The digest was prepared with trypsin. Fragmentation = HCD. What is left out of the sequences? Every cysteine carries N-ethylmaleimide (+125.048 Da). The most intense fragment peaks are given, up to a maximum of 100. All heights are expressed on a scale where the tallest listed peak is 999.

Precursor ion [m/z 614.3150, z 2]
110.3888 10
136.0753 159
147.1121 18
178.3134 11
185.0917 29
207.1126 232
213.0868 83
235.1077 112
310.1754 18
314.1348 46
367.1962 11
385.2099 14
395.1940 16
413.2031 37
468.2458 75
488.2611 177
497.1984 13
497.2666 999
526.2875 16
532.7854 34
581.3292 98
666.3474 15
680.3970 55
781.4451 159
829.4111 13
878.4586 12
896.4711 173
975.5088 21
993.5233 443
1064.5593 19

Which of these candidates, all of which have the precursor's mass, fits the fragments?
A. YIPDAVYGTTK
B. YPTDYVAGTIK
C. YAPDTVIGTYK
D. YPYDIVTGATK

Chosen: C (YAPDTVIGTYK). Matching the b and y ions to the spectrum gives 3 for A, 3 for B, 12 for C and 3 for D.

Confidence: 0.99
Explained peaks: y1 +K (147.1121), y2 +Y (310.1754), y4 +GT (468.2458), y5 +I (581.3292), y6 +V (680.3970), y7 +T (781.4451), y8 +D (896.4711), y9 +P (993.5233), y9++ (497.2666), y10 +A (1064.5593), y10++ (532.7854), b2 +YA (235.1077), y8-H2O (878.4586), y9-H2O (975.5088), y9-H2O++ (488.2611), a2 (207.1126), internal PD-CO (185.0917), internal PD (213.0868), internal PDT (314.1348), internal PDTV (413.2031), internal PDTVI (526.2875), Imm-Y (136.0753)